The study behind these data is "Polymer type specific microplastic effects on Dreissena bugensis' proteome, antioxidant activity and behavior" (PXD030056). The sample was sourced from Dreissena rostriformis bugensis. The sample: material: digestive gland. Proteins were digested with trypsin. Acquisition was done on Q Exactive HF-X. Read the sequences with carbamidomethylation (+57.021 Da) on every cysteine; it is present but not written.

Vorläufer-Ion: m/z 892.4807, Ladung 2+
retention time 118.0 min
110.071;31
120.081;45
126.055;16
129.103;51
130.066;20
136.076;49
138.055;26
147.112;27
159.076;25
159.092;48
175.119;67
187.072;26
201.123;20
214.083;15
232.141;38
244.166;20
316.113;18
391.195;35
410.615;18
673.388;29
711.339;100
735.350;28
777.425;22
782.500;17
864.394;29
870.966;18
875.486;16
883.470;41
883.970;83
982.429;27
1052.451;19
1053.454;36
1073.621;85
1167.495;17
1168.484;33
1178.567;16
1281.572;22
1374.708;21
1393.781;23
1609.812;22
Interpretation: GPVREGDILTLLESER
Chance of being right: 90%
Chemical formula: C76H130N22O27
Calculated mass: 1782.9476 Da
Mass error: -0.4 ppm
Explained intensity: 37%
Backbone bonds with an ion: 4 of 15
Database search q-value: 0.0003
Protein match: Small ribosomal subunit protein eS28 (DPMN_082089, A0A9D3Y9P8)
Position in protein: 46-61
Precursor neutral mass: 1782.947 Da
Annotation:
mz,ion
175.119,y_1
391.195,y_3
1073.621,y_9
1374.708,y_12
711.339,b_7
1393.781,b_13
1609.812,b_15
883.470,precursor-H2O++
883.970,precursor-NH3++